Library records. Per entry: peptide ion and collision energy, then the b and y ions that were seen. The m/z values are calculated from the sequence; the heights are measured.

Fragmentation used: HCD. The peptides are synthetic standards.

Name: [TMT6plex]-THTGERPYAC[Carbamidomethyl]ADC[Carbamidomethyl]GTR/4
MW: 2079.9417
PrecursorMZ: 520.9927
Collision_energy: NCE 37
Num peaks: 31
175.119 19 y1+
234.642 20 b2++
247.113 6 y4++
276.167 9 y2+
285.166 9 b3++
304.626 1 y5++
313.677 3 b4++
331.218 21 b1+
333.188 39 y3+
336.852 3 b7+++
378.198 2 b5++
391.207 8 b8+++
414.886 12 b9+++
456.248 11 b6++
468.277 25 b2+
493.219 100 y4+
586.307 30 b8++
608.246 53 y5+
621.825 55 b9++
663.788 2 y11++
679.283 38 y6+
701.840 26 b10++
728.309 7 y12++
737.359 6 b11++
755.389 2 b5+
756.820 31 y13++
794.872 17 b12++
807.343 21 y14++
839.313 13 y7+
910.351 4 y8+
1170.467 8 y10+

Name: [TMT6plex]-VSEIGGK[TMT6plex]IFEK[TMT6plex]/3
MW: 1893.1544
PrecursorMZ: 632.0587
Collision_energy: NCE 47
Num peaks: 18
329.239 75 b1+
376.276 83 y1+
416.271 48 b2+
505.318 35 y2+
545.313 100 b3+
561.868 4 y5++
565.353 16 b7++
590.379 4 y6++
618.889 8 y7++
652.387 45 y3+
658.397 26 b4+
675.431 7 y8++
695.429 3 b9++
715.419 14 b5+
765.471 22 y4+
772.440 16 b6+
783.469 9 y10++
1236.772 5 y7+

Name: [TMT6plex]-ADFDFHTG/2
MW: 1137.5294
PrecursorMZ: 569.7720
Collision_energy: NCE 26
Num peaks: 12
177.087 10 y2+
301.207 2 b1+
314.146 20 y3+
416.234 16 b2+
461.214 32 y4+
481.732 93 b6++
532.256 69 b7++
563.303 3 b3+
678.330 100 b4+
723.310 2 y6+
825.398 77 b5+
962.457 3 b6+

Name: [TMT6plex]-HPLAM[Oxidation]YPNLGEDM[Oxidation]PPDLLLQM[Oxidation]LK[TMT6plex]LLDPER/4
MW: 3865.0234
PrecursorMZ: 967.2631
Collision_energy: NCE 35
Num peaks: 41
175.119 15 y1+
289.187 5 b3++
324.705 22 b4++
367.229 38 b1+
398.223 49 b5++
401.214 100 y3+
464.282 2 b2+
479.755 13 b6++
516.241 6 y4+
528.281 3 b7++
577.366 13 b3+
585.302 19 b8++
629.325 3 y5+
641.844 10 b9++
648.403 20 b4+
670.355 2 b10++
680.397 2 y9++
712.748 10 y16+++
734.876 2 b11++
742.409 5 y6+
744.426 3 y10++
792.390 7 b12++
795.438 28 b5+
800.968 4 y11++
857.510 2 y12++
865.908 1 b13++
914.052 6 y13++
958.502 36 b6+
971.566 3 y14++
1020.092 11 y15++
1068.619 30 y16++
1099.667 3 y7+
1142.136 3 y17++
1169.598 6 b8+
1199.650 2 y18++
1212.751 3 y8+
1282.682 3 b9+
1292.682 4 y20++
1339.703 2 b10+
1359.787 1 y9+
1454.772 1 y23++

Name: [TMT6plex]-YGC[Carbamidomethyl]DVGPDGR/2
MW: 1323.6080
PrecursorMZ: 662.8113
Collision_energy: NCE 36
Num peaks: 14
175.119 7 y1+
232.140 100 y2+
393.234 11 b1+
444.220 2 y4+
450.255 2 b2+
501.242 6 y5+
600.310 40 y6+
610.286 3 b3+
725.313 50 b4+
824.381 11 b5+
881.402 11 b6+
932.389 7 y9+
1093.482 19 b8+
1150.504 2 b9+